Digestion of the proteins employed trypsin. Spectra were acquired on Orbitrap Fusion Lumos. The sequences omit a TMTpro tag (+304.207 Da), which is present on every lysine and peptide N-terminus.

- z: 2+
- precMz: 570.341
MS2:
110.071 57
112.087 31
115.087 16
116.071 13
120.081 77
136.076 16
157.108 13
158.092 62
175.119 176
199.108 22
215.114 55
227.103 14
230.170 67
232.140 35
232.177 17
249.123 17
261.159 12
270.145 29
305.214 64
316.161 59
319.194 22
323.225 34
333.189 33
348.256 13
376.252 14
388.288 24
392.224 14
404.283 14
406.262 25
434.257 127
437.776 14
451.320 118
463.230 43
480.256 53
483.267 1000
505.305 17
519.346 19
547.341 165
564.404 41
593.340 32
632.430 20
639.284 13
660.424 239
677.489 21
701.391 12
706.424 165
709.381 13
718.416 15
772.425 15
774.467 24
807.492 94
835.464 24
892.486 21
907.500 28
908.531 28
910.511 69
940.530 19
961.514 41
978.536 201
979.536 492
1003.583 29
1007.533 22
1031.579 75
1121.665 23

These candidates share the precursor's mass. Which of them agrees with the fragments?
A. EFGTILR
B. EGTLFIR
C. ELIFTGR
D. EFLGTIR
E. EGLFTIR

Best fit: C

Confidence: 0.98
Assignments:
- 112.09: immonium R-NH3
- 120.08: immonium F
- 157.11: y1-H2O
- 158.09: y1-NH3
- 175.12: y1
- 215.11: y2-NH3
- 232.14: y2
- 305.21: whole tag
- 316.16: y3-NH3
- 333.19: y3
- 406.26: a1
- 434.26: b1
- 463.23: y4-NH3
- 480.26: y4
- 519.35: a2
- 547.34: b2
- 593.34: y5
- 632.43: a3
- 660.42: b3
- 706.42: y6
- 807.49: b4